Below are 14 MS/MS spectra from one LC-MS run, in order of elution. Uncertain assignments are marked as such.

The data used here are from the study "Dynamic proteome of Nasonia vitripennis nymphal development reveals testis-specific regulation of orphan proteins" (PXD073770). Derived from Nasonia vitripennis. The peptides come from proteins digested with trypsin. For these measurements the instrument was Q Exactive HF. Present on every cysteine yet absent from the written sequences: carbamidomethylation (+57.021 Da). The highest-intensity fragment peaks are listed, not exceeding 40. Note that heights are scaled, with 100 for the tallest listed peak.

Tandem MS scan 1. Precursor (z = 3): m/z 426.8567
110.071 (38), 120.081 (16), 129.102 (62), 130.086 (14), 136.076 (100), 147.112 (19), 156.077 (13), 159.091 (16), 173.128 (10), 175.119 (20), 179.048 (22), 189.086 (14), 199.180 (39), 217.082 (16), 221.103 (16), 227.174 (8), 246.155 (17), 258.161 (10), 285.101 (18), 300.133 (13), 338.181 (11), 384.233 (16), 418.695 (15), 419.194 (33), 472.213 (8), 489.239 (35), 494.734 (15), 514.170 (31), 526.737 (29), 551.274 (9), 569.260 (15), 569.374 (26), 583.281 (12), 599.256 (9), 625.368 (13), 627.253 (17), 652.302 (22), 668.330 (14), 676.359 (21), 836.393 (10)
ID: M(+15.99)HNDIYNEAR
How sure: 99%
Modifications: oxidation on M1
Molecular formula: C52H79N17O19S
Backbone bonds with an ion: 6 of 9
Protein's organism: Nasonia vitripennis
Order not shown by the fragments: M1-H2, N3-D4, N7-E8
Peak labels:
| m/z | ion |
|---|---|
| 175.119 | y1 |
| 246.155 | y2 |
| 489.239 | y4 |
| 652.302 | y5 |
| 285.101 | b2 |
| 514.170 | b4 |
| 627.253 | b5 |
| 472.213 | y4-17 |
| 221.103 | b2-64 |
| 599.256 | a5 |
| 110.071 | immonium H |
| 136.076 | immonium Y |

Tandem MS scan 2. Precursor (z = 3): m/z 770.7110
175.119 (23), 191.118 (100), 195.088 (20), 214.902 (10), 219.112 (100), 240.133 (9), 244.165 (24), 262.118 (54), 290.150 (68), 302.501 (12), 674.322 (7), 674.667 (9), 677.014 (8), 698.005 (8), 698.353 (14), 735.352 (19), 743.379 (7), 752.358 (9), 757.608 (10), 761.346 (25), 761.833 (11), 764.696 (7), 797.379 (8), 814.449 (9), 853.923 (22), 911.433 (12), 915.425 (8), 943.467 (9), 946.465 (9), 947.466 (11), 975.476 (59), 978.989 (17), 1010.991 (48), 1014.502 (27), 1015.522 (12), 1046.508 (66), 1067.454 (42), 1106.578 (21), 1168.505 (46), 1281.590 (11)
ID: AFAAGADIKEM(+15.99)KDNTFSHNVK
How sure: 90%
Modifications: oxidation on M11
Molecular formula: C100H156N28O33S
Backbone bonds with an ion: 7 of 20
Protein's organism: Nasonia vitripennis
Order not shown by the fragments: A1-F2, G5-A6, K9-D13, N14-K21
Peak labels:
| m/z | ion |
|---|---|
| 946.465 | y8 |
| 797.379 | y13(2+) |
| 853.923 | y14(2+) |
| 911.433 | y15(2+) |
| 975.476 | y17(2+) |
| 1010.991 | y18(2+) |
| 1046.508 | y19(2+) |
| 698.005 | y19(3+) |
| 219.112 | b2 |
| 290.150 | b3 |
| 943.467 | y17-64(2+) |
| 978.989 | y18-64(2+) |
| 1014.502 | y19-64(2+) |
| 674.322 | b13-17(2+) |
| 191.118 | a2 |
| 764.696 | parent-18(3+) |

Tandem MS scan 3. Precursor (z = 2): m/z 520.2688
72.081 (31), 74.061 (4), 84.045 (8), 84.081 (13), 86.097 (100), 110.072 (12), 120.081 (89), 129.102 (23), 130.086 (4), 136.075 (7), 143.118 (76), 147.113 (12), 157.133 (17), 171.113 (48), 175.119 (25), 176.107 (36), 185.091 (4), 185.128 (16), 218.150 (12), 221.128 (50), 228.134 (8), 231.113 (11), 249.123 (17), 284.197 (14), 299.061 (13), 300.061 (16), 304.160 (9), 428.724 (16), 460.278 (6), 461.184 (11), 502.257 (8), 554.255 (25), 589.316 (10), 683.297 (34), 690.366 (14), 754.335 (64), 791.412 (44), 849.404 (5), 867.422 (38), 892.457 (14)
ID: FTTTEEIAK
How sure: 99%
Modifications: none
Molecular formula: C46H74N10O17
Backbone bonds with an ion: 7 of 8
Protein's organism: Nasonia vitripennis
Order not shown by the fragments: E6-I7
Peak labels:
| m/z | ion |
|---|---|
| 147.113 | y1 |
| 218.150 | y2 |
| 460.278 | y4 |
| 589.316 | y5 |
| 690.366 | y6 |
| 791.412 | y7 |
| 892.457 | y8 |
| 249.123 | b2 |
| 129.102 | y1-18 |
| 130.086 | y1-17 |
| 231.113 | b2-18 |
| 221.128 | a2 |
| 461.184 | internal TTEE |
| 74.061 | immonium T |
| 84.045 | immonium E-18 |
| 84.081 | immonium K-17 |
| 86.097 | immonium L/I |
| 120.081 | immonium F |
Likely also present: AVIAESYER, 2+, precursor 519.27. Ions: b2 171.113, y1 175.119, b3 284.197, y2 304.160, y4 554.255, y5 683.297, y6 754.335, y7 867.422

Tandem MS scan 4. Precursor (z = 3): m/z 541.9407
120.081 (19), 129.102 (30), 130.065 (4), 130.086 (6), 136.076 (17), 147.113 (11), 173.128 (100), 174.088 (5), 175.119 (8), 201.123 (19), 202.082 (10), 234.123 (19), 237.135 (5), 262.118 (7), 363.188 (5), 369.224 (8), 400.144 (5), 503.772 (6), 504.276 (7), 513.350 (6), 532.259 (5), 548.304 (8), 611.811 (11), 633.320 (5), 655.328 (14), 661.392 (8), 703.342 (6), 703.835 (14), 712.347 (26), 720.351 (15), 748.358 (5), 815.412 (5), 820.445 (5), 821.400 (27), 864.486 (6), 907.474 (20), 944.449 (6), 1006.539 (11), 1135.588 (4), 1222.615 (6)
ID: SLNSSEVSSKLESEK
How sure: 99%
Modifications: none
Molecular formula: C66H114N18O29
Backbone bonds with an ion: 9 of 14
Order not shown by the fragments: S1-L2, S9-E12, S13-E14
Peak labels:
| m/z | ion |
|---|---|
| 147.113 | y1 |
| 363.188 | y3 |
| 820.445 | y7 |
| 907.474 | y8 |
| 1006.539 | y9 |
| 503.772 | y9(2+) |
| 1135.588 | y10 |
| 1222.615 | y11 |
| 611.811 | y11(2+) |
| 655.328 | y12(2+) |
| 712.347 | y13(2+) |
| 201.123 | b2 |
| 129.102 | y1-18 |
| 130.086 | y1-17 |
| 703.342 | y13-18(2+) |
| 703.835 | y13-17(2+) |
| 173.128 | a2 |
| 174.088 | internal NS-28 |
| 202.082 | internal NS |
| 504.276 | y9(2+) 13C |

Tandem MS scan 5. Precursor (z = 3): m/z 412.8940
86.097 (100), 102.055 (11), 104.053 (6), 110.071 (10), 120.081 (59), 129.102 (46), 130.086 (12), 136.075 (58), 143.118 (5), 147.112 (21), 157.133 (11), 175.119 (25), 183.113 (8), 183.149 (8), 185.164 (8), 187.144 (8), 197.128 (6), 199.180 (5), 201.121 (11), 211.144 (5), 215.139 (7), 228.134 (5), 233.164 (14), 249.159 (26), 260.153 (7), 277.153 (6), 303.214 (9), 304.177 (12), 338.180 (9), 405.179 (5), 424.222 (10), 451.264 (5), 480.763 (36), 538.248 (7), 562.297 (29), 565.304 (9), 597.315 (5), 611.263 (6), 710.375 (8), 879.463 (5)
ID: LYLNVDTSRR
How sure: 85%
Runners-up: none of these, 15%
Modifications: none
Molecular formula: C53H89N17O17
Backbone bonds with an ion: 5 of 9
Order not shown by the fragments: N4-D6, T7-R9
Peak labels:
| m/z | ion |
|---|---|
| 175.119 | y1 |
| 260.153 | y4(2+) |
| 424.222 | y7(2+) |
| 480.763 | y8(2+) |
| 562.297 | y9(2+) |
| 277.153 | b2 |
| 249.159 | a2 |
| 228.134 | internal LN |
| 86.097 | immonium L/I |
| 136.075 | immonium Y |

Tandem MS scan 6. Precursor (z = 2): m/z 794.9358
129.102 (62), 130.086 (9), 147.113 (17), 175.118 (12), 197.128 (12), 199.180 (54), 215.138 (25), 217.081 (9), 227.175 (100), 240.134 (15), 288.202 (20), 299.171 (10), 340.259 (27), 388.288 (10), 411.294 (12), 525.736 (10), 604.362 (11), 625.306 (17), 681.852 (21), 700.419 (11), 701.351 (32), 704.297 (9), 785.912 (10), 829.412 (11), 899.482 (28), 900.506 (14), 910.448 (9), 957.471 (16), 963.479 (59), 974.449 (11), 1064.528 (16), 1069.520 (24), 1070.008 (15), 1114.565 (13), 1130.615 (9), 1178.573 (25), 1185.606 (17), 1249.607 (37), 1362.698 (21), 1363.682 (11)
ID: ILIANTPM(+15.99)DTDKIK
How sure: 99%
Modifications: oxidation on M8
Molecular formula: C69H121N17O23S
Backbone bonds with an ion: 8 of 13
Protein's organism: Nasonia vitripennis
Order not shown by the fragments: P7-D9, T10-D11, K12-I13
Peak labels:
| m/z | ion |
|---|---|
| 147.113 | y1 |
| 388.288 | y3 |
| 604.362 | y5 |
| 963.479 | y8 |
| 1064.528 | y9 |
| 1178.573 | y10 |
| 1249.607 | y11 |
| 625.306 | y11(2+) |
| 1362.698 | y12 |
| 681.852 | y12(2+) |
| 227.175 | b2 |
| 340.259 | b3 |
| 411.294 | b4 |
| 129.102 | y1-18 |
| 130.086 | y1-17 |
| 899.482 | y8-64 |
| 1114.565 | y10-64 |
| 1185.606 | y11-64 |
| 1069.520 | b10-17 |
| 199.180 | a2 |
| 217.081 | internal DT |
| 299.171 | internal IAN |

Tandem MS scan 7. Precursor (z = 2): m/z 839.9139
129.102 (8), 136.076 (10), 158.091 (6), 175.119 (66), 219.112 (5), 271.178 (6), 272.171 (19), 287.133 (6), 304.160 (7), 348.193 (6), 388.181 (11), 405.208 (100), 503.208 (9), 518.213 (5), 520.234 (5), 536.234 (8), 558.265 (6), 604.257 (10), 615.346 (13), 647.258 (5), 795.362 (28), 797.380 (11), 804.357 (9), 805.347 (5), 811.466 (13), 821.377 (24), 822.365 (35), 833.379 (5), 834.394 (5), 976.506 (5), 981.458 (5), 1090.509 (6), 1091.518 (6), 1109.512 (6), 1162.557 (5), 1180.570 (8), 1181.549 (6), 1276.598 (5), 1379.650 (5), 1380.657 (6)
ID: ALYLDAQATTPM(+15.99)DPR
How sure: 60%
Runners-up: AVERNQMLMTQAMR, 20%; none of these, 20%
Peak labels, taking the likeliest candidate:
| m/z | ion |
|---|---|
| 175.119 | y1 |
| 272.171 | y2 |
| 833.379 | y7 |
| 348.193 | b3 |
| 158.091 | y1-17 |
| 136.076 | immonium Y |

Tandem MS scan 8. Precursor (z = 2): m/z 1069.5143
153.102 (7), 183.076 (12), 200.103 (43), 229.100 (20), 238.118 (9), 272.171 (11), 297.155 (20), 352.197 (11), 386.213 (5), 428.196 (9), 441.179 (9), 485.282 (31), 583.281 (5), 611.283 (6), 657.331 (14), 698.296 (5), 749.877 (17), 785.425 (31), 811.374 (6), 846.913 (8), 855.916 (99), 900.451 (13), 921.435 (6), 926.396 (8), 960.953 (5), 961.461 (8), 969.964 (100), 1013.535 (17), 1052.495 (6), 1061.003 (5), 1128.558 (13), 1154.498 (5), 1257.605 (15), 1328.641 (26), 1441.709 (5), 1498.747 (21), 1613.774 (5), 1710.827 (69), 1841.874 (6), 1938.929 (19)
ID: AQPMPDGLAEDIDKGDVNPR
How sure: 99%
Modifications: none
Molecular formula: C89H144N26O33S
Backbone bonds with an ion: 15 of 19
Protein's organism: Nasonia vitripennis
Order not shown by the fragments: A1-Q2, G7-L8, G15-D16, P19-R20
Peak labels:
| m/z | ion |
|---|---|
| 272.171 | y2 |
| 386.213 | y3 |
| 485.282 | y4 |
| 657.331 | y6 |
| 785.425 | y7 |
| 900.451 | y8 |
| 1013.535 | y9 |
| 1128.558 | y10 |
| 1257.605 | y11 |
| 1328.641 | y12 |
| 1498.747 | y14 |
| 749.877 | y14(2+) |
| 1613.774 | y15 |
| 1710.827 | y16 |
| 855.916 | y16(2+) |
| 1841.874 | y17 |
| 921.435 | y17(2+) |
| 1938.929 | y18 |
| 969.964 | y18(2+) |
| 200.103 | b2 |
| 297.155 | b3 |
| 428.196 | b4 |
| 583.281 | y5-17 |
| 846.913 | y16-18(2+) |
| 960.953 | y18-18(2+) |
| 183.076 | b2-17 |
| 1061.003 | parent-17(2+) |
| 229.100 | internal PM |
| 441.179 | internal PMPD |
| 611.283 | internal PMPDGL |
| 961.461 | y18-18(2+) 13C |

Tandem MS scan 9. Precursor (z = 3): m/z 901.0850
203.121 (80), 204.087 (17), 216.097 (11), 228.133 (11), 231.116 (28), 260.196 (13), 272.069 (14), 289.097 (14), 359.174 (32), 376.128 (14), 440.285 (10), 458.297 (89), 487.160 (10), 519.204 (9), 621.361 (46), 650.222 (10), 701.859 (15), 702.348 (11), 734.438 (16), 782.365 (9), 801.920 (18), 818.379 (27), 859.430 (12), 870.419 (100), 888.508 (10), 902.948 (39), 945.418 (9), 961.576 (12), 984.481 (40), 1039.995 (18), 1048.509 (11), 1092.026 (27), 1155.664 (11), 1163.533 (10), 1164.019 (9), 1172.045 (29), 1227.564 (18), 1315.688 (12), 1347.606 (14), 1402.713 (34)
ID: MVQCSQYSDSISCGHNIIYPTLK
How sure: 99%
Modifications: only the fixed ones
Molecular formula: C115H181N31O38S3
Backbone bonds with an ion: 16 of 22
Protein's organism: Nasonia vitripennis
Order not shown by the fragments: M1-V2, S10-I11, G14-H15, N16-I17, P20-T21, L22-K23
Peak labels:
| m/z | ion |
|---|---|
| 260.196 | y2 |
| 458.297 | y4 |
| 621.361 | y5 |
| 734.438 | y6 |
| 961.576 | y8 |
| 1155.664 | y10 |
| 1315.688 | y11 |
| 1402.713 | y12 |
| 701.859 | y12(2+) |
| 801.920 | y14(2+) |
| 859.430 | y15(2+) |
| 902.948 | y16(2+) |
| 984.481 | y17(2+) |
| 1048.509 | y18(2+) |
| 1092.026 | y19(2+) |
| 1172.045 | y20(2+) |
| 231.116 | b2 |
| 359.174 | b3 |
| 519.204 | b4 |
| 440.285 | y4-18 |
| 1039.995 | y18-17(2+) |
| 1163.533 | y20-17(2+) |
| 1227.564 | y21-17(2+) |
| 203.121 | a2 |
| 216.097 | internal SQ |
| 228.133 | internal VQ |
| 289.097 | internal QC |
| 376.128 | internal QCS |

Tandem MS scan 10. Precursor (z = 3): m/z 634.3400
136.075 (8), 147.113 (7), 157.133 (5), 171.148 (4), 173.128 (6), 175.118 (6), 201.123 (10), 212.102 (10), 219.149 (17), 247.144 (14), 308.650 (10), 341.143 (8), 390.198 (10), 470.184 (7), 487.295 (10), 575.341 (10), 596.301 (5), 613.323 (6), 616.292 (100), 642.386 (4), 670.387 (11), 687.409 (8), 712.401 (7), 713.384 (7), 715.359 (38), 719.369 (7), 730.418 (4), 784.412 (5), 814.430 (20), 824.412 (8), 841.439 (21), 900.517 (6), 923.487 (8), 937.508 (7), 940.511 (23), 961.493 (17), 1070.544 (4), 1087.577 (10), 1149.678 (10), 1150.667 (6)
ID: DLKLENAGVFVVPENEK
How sure: 99%
Modifications: none
Molecular formula: C85H137N21O28
Backbone bonds with an ion: 9 of 16
Order not shown by the fragments: D1-N6, P13-E14, N15-E16
Peak labels:
| m/z | ion |
|---|---|
| 147.113 | y1 |
| 390.198 | y3 |
| 616.292 | y5 |
| 308.650 | y5(2+) |
| 715.359 | y6 |
| 814.430 | y7 |
| 961.493 | y8 |
| 713.384 | b6 |
| 784.412 | b7 |
| 841.439 | b8 |
| 940.511 | b9 |
| 1087.577 | b10 |
| 824.412 | b8-17 |
| 923.487 | b9-17 |
| 1070.544 | b10-17 |
| 201.123 | a2 |
| 219.149 | internal VF-28 |
| 247.144 | internal VF |
| 341.143 | internal PEN |
| 470.184 | internal PENE |

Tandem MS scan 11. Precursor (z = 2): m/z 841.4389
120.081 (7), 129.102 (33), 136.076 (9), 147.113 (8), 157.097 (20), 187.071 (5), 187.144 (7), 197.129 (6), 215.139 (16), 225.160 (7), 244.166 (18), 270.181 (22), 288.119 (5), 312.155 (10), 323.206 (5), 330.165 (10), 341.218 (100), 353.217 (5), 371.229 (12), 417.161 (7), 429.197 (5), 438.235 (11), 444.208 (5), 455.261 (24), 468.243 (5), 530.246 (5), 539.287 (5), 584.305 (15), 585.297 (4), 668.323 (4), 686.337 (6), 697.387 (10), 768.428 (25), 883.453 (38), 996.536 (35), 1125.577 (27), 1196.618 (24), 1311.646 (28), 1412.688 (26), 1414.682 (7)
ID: GVLTDAELDALENPPK
How sure: 99%
Modifications: none
Molecular formula: C73H120N18O27
Backbone bonds with an ion: 14 of 15
Order not shown by the fragments: G1-V2
Peak labels:
| m/z | ion |
|---|---|
| 147.113 | y1 |
| 244.166 | y2 |
| 341.218 | y3 |
| 455.261 | y4 |
| 584.305 | y5 |
| 697.387 | y6 |
| 768.428 | y7 |
| 883.453 | y8 |
| 996.536 | y9 |
| 1125.577 | y10 |
| 1196.618 | y11 |
| 1311.646 | y12 |
| 1412.688 | y13 |
| 157.097 | b2 |
| 270.181 | b3 |
| 371.229 | b4 |
| 686.337 | b7 |
| 323.206 | y3-18 |
| 438.235 | y4-17 |
| 353.217 | b4-18 |
| 468.243 | b5-18 |
| 539.287 | b6-18 |
| 668.323 | b7-18 |
| 129.102 | a2 |
| 187.071 | internal DA |
| 187.144 | internal LT-28 |
| 197.129 | internal LT-18 |
| 215.139 | internal LT |
| 288.119 | internal TDA |
| 312.155 | internal LTD-18 |
| 330.165 | internal LTD |
| 417.161 | internal TDAE |
| 429.197 | internal DAEL |

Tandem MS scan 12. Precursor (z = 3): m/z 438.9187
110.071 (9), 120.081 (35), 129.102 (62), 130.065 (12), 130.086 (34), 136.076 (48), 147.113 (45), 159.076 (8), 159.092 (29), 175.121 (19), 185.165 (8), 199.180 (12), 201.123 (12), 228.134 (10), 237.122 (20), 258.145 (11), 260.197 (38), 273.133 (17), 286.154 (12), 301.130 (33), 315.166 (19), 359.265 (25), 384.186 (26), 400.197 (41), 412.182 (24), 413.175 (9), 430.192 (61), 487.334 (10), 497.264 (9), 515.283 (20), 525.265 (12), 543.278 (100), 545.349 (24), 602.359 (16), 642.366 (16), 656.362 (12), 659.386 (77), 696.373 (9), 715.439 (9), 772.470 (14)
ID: KADDIINWVLK
How sure: 99%
Modifications: none
Molecular formula: C61H99N15O17
Backbone bonds with an ion: 8 of 10
Protein's organism: Nasonia vitripennis
Order not shown by the fragments: K1-D3
Peak labels:
| m/z | ion |
|---|---|
| 147.113 | y1 |
| 260.197 | y2 |
| 359.265 | y3 |
| 545.349 | y4 |
| 659.386 | y5 |
| 772.470 | y6 |
| 315.166 | b3 |
| 430.192 | b4 |
| 543.278 | b5 |
| 656.362 | b6 |
| 129.102 | y1-18 |
| 130.086 | y1-17 |
| 642.366 | y5-17 |
| 412.182 | b4-18 |
| 525.265 | b5-18 |
| 515.283 | a5 |
| 228.134 | internal IN |
| 273.133 | internal NW-28 |
| 286.154 | internal WV |
| 301.130 | internal NW |
| 400.197 | internal NWV |
| 159.092 | immonium W |

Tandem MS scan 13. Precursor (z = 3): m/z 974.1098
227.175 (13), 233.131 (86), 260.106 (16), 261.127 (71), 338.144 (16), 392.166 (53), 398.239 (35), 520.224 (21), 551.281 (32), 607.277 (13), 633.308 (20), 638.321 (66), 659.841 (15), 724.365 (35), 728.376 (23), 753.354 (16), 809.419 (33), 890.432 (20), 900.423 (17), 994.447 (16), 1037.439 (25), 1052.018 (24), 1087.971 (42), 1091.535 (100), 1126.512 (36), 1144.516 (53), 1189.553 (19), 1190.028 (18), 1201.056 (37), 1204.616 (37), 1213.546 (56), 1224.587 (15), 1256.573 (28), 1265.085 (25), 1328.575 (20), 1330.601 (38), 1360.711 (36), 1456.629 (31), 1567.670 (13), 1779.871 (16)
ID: M(+15.99)LMQLLTSCLEQGADSPEFDGYRDK
How sure: 99%
Modifications: oxidation on M1
Molecular formula: C123H194N32O44S3
Backbone bonds with an ion: 13 of 24
Protein's organism: Nasonia vitripennis
Order not shown by the fragments: M1-L2, S8-Q12, G13-A14, P17-E18, G21-K25
Peak labels:
| m/z | ion |
|---|---|
| 638.321 | y5 |
| 753.354 | y6 |
| 900.423 | y7 |
| 1126.512 | y9 |
| 1213.546 | y10 |
| 607.277 | y10(2+) |
| 1328.575 | y11 |
| 1456.629 | y13 |
| 1037.439 | y18(2+) |
| 1087.971 | y19(2+) |
| 1144.516 | y20(2+) |
| 1201.056 | y21(2+) |
| 1265.085 | y22(2+) |
| 1330.601 | y23(2+) |
| 261.127 | b2 |
| 392.166 | b3 |
| 520.224 | b4 |
| 633.308 | b5 |
| 1567.670 | y14-17 |
| 1256.573 | y22-17(2+) |
| 728.376 | b6-18 |
| 233.131 | a2 |
| 227.175 | internal LL |
| 260.106 | internal MQ |

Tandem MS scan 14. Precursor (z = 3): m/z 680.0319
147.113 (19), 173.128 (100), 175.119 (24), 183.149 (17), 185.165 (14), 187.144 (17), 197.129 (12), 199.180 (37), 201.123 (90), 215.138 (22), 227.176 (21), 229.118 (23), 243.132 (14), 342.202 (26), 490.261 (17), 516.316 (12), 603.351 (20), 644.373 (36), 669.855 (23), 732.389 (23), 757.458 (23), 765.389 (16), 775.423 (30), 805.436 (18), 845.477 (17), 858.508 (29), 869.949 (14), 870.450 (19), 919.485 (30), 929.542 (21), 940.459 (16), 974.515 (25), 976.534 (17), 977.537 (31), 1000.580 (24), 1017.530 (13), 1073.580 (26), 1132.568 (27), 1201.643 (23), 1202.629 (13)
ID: SLVEASLHQVEIEIESVR
How sure: 99%
Modifications: none
Molecular formula: C88H148N24O31
Backbone bonds with an ion: 12 of 17
Protein's organism: Nasonia vitripennis
Order not shown by the fragments: S1-L2, A5-L7, E15-V17
Peak labels:
| m/z | ion |
|---|---|
| 175.119 | y1 |
| 490.261 | y4 |
| 603.351 | y5 |
| 732.389 | y6 |
| 845.477 | y7 |
| 974.515 | y8 |
| 1073.580 | y9 |
| 1201.643 | y10 |
| 669.855 | y11(2+) |
| 805.436 | y14(2+) |
| 869.949 | y15(2+) |
| 919.485 | y16(2+) |
| 201.123 | b2 |
| 173.128 | a2 |
| 215.138 | internal EI-28 |
| 229.118 | internal VE |
| 243.132 | internal EI |
| 342.202 | internal LVE |
| 870.450 | y15(2+) 13C |
Likely also present: LKQEYFMVAATLQDIIR, 3+, precursor 680.37. Ions: y4 516.316, y5 644.373, y6 757.458, y7 858.508, y8 929.542, b7 940.459, y9 1000.580